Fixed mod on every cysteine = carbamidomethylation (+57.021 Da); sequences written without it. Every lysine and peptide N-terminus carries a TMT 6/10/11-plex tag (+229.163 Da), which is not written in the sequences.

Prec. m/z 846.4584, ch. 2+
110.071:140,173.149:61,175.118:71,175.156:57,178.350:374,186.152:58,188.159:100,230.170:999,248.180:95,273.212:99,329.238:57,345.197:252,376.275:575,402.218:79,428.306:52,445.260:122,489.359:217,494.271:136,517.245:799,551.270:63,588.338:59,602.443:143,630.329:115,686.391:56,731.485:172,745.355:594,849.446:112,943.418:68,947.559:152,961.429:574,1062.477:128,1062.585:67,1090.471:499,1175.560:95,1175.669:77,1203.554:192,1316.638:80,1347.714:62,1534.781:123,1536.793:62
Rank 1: DGDLDTDELLK (prob. 99%)
Modified residues: only the fixed ones
Elemental formula: C67[13C]8H124N14[15N]2O27
Monoisotopic mass: 1690.9031 Da
Precursor error: -0.5 ppm
Bond coverage: 9 of 10
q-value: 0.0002
Protein match: Histone-lysine N-methyltransferase 2D (KMT2D, O14686)
Peaks accounted for:
230.17 tag ion
517.25 b3
745.36 b5
376.28 y1
961.43 b7
1090.47 b8
345.20 b1
489.36 y2
1203.55 b9
731.49 y4
947.56 y6
602.44 y3
1062.48 a8
630.33 b4
1175.56 a9
1316.64 b10
402.22 b2
1175.67 y8
943.42 b7-H2O
1062.59 y7
1347.71 y10
588.34 y8++

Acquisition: The study covers Homo sapiens and Mus musculus. The sample: material: patient-derived xenograft tumor; clinical group: ER-positive breast cancer; fraction: 05. Cleavage enzyme: trypsin. Fragmentation was carried out by HCD, with LTQ Orbitrap as the instrument.